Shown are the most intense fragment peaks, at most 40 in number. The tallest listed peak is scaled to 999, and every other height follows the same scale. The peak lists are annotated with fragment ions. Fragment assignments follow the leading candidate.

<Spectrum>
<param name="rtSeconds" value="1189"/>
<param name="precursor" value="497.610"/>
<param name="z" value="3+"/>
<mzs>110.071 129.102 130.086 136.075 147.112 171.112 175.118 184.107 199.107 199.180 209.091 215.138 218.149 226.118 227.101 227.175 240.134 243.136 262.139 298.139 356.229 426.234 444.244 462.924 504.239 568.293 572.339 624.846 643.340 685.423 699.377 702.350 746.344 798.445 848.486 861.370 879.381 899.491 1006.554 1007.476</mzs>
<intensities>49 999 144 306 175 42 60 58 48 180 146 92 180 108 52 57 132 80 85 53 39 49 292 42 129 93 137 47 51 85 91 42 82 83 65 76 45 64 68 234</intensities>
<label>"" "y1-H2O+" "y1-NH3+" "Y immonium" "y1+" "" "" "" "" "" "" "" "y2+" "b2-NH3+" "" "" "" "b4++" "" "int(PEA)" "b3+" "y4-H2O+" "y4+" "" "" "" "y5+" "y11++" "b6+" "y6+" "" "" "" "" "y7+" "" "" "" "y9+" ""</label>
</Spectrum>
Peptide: NKIESAYIKPEAK
Assignment confidence: 99%
Other possibilities: -
Modifications: none
Formula: C67H111N17O21
Calculated mass: 1489.8140 Da
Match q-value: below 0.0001
Order not shown by the fragments: N1-K2, S5-A6, P10-E11

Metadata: For digestion, trypsin was used. Spectra from Orbitrap Exploris 480, fragmentation method HCD.